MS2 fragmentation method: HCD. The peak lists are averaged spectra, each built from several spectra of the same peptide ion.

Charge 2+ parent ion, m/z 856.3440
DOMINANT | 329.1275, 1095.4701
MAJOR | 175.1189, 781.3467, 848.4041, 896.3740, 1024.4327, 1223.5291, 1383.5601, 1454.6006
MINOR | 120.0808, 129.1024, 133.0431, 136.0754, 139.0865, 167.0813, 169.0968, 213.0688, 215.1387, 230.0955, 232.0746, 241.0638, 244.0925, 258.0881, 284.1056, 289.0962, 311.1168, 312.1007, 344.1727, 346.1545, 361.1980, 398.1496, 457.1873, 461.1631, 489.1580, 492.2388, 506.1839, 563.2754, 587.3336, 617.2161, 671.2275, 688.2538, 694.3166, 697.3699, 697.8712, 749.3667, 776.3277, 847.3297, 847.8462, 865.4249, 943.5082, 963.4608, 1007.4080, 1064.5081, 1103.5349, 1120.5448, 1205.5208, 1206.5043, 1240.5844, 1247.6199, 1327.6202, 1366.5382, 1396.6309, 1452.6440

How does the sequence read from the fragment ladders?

For the precursor at m/z 856.3440 in charge state 2+, the neutral mass is 1710.673 Da.

In the y series, reading runs from the C-terminus and begins at water plus a proton (19.018):
y1 175.1189: +156.1011 = R
y2 361.1980: +186.0791 = W
y3 492.2388: +131.0408 = M
y4 563.2754: +71.0366 = A
y5 694.3166: +131.0412 = M
y6 781.3467: +87.0301 = S
y7 896.3740: +115.0273 = D
y8 1024.4327: +128.0587 = Q
y9 1095.4701: +71.0374 = A
y10 1223.5291: +128.0590 = Q
y(n) 1383.5601: +160.0310 = a gap (could be C + G, in either order)
y(n) 1454.6006: +71.0405 = A
MH+ exceeds the last y ion by 257.08, corresponding to an unread stretch

The b ions, taken from the N-terminus, build up from a proton (1.007):
b(n) 258.0881: +257.0808 = an unread stretch
b(n) 329.1275: +71.0394 = A
b(n) 489.1580: +160.0305 = a gap (could be C + G, in either order)
b(n) 617.2161: +128.0581 = Q
b(n) 688.2538: +71.0377 = A

The steps fix {257.0808}A{160.0305}QAQDSMAMWR, where a mass stands for residues that they leave open.

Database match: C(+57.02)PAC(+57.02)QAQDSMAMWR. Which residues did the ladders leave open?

C(+57.02)P accounts for the 257.0808 gap (calc. 257.083).
C(+57.02) accounts for the 160.0305 gap (calc. 160.031).
Its calculated mass is 1710.673 Da, and the precursor gives 1710.673.

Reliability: near certain, 99%
Ion assignments:
b(3) 329.1275
y(9) 1095.4701
y(11) 1383.5601
y(8) 1024.4327
y(6) 781.3467
y(10) 1223.5291
y(7) 896.3740
y(1) 175.1189
y(12) 1454.6006
a(1) 133.0431
y(13)++ 776.3277
b(4) 489.1580
y(2) 361.1980
y(10)-NH3 1206.5043
y(4) 563.2754
b(2) 258.0881
y(3) 492.2388
a(2) 230.0955
internal C(+57.02)Q 289.0962
b(5) 617.2161
a(4) 461.1631
y(5) 694.3166
y(8)-NH3 1007.4080
b(6) 688.2538
y(11)-NH3 1366.5382
internal PAC(+57.02)Q 457.1873
y(10)-H2O 1205.5208
internal QD 244.0925
b(6)-NH3 671.2275
b(3)-H2O 311.1168
y(2)-NH3 344.1727
internal PA 169.0968
internal AC(+57.02) 232.0746